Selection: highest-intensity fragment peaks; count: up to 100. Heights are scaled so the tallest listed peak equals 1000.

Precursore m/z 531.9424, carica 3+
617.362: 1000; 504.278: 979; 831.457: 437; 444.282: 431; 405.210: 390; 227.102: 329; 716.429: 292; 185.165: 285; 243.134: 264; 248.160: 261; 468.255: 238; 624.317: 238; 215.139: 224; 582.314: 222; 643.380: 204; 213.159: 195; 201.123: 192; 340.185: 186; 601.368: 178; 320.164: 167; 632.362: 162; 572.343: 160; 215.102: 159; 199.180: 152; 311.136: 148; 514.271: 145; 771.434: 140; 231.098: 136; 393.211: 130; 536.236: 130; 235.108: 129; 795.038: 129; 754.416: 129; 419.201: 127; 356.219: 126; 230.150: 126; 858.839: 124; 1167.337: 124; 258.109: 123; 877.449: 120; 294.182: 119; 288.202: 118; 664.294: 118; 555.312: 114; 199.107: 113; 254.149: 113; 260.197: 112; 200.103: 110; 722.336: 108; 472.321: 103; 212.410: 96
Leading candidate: FSATEQVDVIVTER 99%
Mods: none
Formula: C69H112N18O25
Bonds covered: 8 of 13
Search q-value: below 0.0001
Organism: Chlorobaculum tepidum
Precursor neutral mass: 1592.805 Da
What each peak is: 617.362 = y5, 504.278 = y4, 831.457 = y7, 405.210 = y3, 716.429 = y6, 536.236 = b5, 235.108 = b2, 664.294 = b6

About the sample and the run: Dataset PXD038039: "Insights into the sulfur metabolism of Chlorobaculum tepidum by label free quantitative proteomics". The sample originates from Chlorobaculum tepidum TLS. Sample details: material: whole cell lysate; time: 40 hours post incubation. The protein sample was treated with trypsin for digestion. Ion dissociation was performed by HCD.